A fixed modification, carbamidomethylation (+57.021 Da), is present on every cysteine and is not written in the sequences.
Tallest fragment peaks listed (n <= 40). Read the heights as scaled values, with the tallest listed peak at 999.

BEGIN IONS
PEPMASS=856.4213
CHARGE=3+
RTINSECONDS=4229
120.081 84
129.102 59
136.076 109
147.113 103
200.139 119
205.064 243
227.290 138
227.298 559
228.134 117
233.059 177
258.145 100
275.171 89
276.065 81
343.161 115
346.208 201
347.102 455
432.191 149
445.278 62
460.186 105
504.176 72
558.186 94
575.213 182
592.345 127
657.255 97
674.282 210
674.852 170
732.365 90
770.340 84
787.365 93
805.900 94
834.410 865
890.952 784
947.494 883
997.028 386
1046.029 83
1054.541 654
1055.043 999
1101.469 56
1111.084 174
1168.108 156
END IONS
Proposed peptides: no peptide assigned

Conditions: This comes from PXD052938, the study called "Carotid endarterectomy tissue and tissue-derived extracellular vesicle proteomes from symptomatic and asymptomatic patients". The sample analysed here came from Homo sapiens. The digestion used trypsin. The measurements used Orbitrap Exploris 480 as the mass spectrometer and HCD for fragmentation.